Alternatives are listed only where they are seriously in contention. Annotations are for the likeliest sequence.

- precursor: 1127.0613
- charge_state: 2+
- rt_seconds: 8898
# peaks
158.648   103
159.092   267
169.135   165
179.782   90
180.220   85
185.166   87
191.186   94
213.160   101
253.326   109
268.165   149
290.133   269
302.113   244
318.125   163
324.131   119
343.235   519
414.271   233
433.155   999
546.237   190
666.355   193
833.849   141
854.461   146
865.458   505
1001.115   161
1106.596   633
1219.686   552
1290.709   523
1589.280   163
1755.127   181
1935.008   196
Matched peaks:
ion	m/z
y3 +PVK	343.235
y4 +A	414.271
y6 +HD	666.355
y8 +AQ	865.458
y10 +QI	1106.596
y11 +I	1219.686
y12 +A	1290.709
y18	1935.008
b2 +MW	318.125
b3 +D	433.155
b4 +L	546.237
a2	290.133
int APV	268.165
int WD	302.113
int HDA	324.131
imm. W	159.092
Assignment: MWDLSSNQAIQIAQHDAPVK picked at isotope +1 - 0.90
PTMs: none | Calculated mass: 2251.1056 Da | Cleavages seen: 10 of 19 | Protein: mRNA export factor RAE1 (RAE1, P78406) | Measured neutral mass: 2252.108 Da (M+1 peak)

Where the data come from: The analysed material came from Homo sapiens. Experimental condition: material: colon mucosa biopsy; clinical group: rheumatoid arthritis, gastrointestinal healthy; method: label-free LC-MS/MS, Q Exactive Plus, positive DDA. The peptides result from digestion with trypsin. Fragmentation used: HCD.